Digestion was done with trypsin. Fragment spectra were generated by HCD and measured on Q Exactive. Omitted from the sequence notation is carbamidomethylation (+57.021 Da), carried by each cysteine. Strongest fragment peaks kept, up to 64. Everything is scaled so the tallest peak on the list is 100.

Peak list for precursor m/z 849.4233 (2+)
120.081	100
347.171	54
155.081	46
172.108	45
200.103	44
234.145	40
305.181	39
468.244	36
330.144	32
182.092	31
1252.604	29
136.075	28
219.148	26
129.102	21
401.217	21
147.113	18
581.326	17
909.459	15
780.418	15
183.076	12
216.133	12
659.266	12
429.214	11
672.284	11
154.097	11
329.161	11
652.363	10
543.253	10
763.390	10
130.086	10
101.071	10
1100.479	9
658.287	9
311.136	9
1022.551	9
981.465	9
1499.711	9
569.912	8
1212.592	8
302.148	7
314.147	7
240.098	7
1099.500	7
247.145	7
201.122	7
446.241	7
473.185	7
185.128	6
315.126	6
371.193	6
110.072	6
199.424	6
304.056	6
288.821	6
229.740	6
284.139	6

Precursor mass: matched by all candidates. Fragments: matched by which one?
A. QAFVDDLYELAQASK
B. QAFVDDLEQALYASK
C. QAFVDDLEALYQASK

B = QAFVDDLEQALYASK. Per candidate, the matched b and y ions number 9 for A, 13 for B and 10 for C.

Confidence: confident
Fragment assignments: 147.113 y1, 234.145 y2, 305.181 y3, 468.244 y4, 581.326 y5, 652.363 y6, 780.418 y7, 909.459 y8, 1022.551 y9, 1252.604 y11, 200.103 b2, 347.171 b3, 446.241 b4, 129.102 y1-H2O, 130.086 y1-NH3, 216.133 y2-H2O, 763.390 y7-NH3, 182.092 b2-H2O, 183.076 b2-NH3, 329.161 b3-H2O, 330.144 b3-NH3, 429.214 b4-NH3, 543.253 b5-H2O, 658.287 b6-H2O, 659.266 b6-NH3, 1099.500 b10-H2O, 1100.479 b10-NH3, 1212.592 b11-H2O, 101.071 a1, 172.108 a2, 185.128 AL internal, 219.148 FV-CO internal, 247.145 FV internal, 371.193 LEQ internal, 473.185 DDLE internal, 120.081 imm. F, 136.075 imm. Y